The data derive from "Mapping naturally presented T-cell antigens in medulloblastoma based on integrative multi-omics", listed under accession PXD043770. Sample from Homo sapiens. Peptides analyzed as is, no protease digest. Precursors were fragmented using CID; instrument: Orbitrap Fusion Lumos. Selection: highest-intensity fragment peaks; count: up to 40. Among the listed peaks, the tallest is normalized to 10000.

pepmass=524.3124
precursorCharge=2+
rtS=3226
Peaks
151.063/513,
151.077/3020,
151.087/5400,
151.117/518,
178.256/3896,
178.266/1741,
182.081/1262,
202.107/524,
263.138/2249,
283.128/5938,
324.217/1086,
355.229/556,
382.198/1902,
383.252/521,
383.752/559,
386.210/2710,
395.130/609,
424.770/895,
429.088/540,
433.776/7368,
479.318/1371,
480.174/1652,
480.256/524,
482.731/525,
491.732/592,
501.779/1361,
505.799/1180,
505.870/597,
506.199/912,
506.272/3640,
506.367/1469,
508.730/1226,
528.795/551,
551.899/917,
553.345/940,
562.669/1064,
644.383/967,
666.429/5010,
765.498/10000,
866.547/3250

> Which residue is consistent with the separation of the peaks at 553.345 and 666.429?
That is a gap of 113.084, so it matches leucine or isoleucine (L/I) (residue mass 113.084).

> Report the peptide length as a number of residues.
Number of residues: 9.

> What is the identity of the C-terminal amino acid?
Tyrosine, written Y.

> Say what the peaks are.
y1 +Y at 182.081, y2 +T at 283.128, y3 +V at 382.198, b5 at 553.345, b6 +I at 666.429, b7 +V at 765.498, b7^2 at 383.252, b8 +T at 866.547, b8^2 at 433.776, b8-H2O^2 at 424.770

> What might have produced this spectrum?
1) RPSVLIVTY, 99%

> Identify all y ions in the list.
y1, y2 and y3.

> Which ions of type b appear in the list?
b5, b6, b7 and b8.

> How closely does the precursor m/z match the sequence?
Expected m/z 524.3135; deviation -2.1 ppm.

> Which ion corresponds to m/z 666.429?
Ion: b6. m/z: 666.429. Corresponds to the first 6 residues (RPSVLI), charge 1+.